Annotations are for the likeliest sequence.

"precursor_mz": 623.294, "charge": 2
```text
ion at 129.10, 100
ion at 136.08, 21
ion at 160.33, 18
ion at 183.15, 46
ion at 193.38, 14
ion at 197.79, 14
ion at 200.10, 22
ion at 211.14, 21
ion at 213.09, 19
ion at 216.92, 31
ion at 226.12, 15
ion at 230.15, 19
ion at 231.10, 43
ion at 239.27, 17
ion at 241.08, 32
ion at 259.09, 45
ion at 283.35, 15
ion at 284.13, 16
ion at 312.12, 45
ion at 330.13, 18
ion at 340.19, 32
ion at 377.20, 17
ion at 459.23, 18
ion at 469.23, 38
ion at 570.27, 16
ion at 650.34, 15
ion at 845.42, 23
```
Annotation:
- 377.20: y3
- 845.42: y7
- 259.09: b2
- 330.13: b3
- 241.08: b2-H2O
- 312.12: b3-H2O
- 231.10: a2
- 340.19: internal-PIE
Rank 1: EEAAPIEETKE (75%)
Precursor neutral mass: 1244.573 Da

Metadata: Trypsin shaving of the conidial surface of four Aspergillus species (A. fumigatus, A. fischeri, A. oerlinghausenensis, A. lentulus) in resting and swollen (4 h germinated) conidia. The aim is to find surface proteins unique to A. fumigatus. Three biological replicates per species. Experimental condition: material: conidial surface peptides (trypsin shaving); medium: potato dextrose agar. The peptides come from proteins digested with trypsin. Acquisition was done on Q Exactive HF.